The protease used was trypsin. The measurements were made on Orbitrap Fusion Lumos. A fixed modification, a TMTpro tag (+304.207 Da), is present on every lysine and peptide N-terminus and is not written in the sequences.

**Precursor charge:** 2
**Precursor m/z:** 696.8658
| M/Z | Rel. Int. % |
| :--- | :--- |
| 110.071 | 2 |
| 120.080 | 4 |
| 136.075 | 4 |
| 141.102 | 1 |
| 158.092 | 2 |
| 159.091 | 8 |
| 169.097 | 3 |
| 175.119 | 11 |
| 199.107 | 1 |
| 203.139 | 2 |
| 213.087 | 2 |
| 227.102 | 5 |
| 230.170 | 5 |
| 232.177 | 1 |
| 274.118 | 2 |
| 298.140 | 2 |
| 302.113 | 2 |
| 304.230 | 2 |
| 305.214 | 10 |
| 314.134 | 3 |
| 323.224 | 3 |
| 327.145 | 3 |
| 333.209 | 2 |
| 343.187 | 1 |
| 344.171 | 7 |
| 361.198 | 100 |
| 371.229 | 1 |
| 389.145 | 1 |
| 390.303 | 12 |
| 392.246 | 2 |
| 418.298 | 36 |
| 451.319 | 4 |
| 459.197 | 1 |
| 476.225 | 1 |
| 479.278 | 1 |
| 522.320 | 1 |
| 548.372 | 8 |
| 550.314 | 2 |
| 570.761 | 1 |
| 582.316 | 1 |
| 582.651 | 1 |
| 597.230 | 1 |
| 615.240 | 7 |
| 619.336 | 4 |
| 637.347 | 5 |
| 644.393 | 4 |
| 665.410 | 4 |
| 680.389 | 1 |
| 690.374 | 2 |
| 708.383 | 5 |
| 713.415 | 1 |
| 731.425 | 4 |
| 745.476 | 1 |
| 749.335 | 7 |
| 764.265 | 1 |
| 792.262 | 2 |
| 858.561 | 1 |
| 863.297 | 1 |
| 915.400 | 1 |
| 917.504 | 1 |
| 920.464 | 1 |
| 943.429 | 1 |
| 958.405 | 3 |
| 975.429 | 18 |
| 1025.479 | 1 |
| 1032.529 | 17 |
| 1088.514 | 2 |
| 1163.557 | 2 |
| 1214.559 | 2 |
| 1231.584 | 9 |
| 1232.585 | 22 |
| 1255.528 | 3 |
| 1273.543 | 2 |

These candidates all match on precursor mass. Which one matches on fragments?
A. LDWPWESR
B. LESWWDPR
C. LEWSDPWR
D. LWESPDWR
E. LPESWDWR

E - LPESWDWR. The number of matched b and y ions is 3 for A, 3 for B, 5 for C, 7 for D and 10 for E.

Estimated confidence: secure
What each peak is:
* 158.092 = y1-NH3
* 159.091 = imm. W
* 175.119 = y1
* 199.107 = int(PE-CO)
* 227.102 = int(PE)
* 274.118 = int(SW)
* 302.113 = int(WD)
* 305.214 = intact tag
* 314.134 = int(PES)
* 343.187 = y2-H2O
* 344.171 = y2-NH3
* 361.198 = y2
* 389.145 = int(SWD)
* 390.303 = a1
* 418.298 = b1
* 459.197 = y3-NH3
* 476.225 = y3
* 615.240 = int(PESWD)
* 644.393 = b3
* 713.415 = b4-H2O
* 731.425 = b4
* 749.335 = y5
* 917.504 = b5
* 958.405 = y7-NH3
* 975.429 = y7
* 1032.529 = b6